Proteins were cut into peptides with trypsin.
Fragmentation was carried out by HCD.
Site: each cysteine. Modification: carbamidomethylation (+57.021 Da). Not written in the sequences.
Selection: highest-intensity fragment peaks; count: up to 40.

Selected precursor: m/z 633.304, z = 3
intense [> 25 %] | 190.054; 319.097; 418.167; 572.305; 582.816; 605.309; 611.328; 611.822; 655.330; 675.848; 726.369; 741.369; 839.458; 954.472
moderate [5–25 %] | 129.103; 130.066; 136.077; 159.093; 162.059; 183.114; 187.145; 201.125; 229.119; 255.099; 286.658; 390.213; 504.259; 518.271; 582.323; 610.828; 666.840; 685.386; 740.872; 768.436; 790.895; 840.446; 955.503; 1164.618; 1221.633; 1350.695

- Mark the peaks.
  y(3) 390.213
y(4) 518.271
y(5) 655.330
y(6) 726.369
y(7) 839.458
y(10)++ 582.323
y(11)++ 610.828
y(13)++ 740.872
b(1) 190.054
b(2) 319.097
b(3) 418.167
y(12)-NH3++ 666.840
b(2)-CH4SO 255.099
a(1) 162.059
EV-CO internal 201.125
EV internal 229.119
y(13)++ M+1 741.369

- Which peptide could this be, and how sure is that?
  {"[+42.0106]-M[+15.9949]EVMEGPLNLAHQQSR": "99%"}

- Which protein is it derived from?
  Nuclear receptor-binding factor 2 (NRBF2, Q96F24), residues 1 to 16.

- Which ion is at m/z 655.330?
  That peak, m/z 655.330, is y(5): the last 5 residues (HQQSR), charge 1+.

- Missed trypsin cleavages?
  Missed cleavages: none.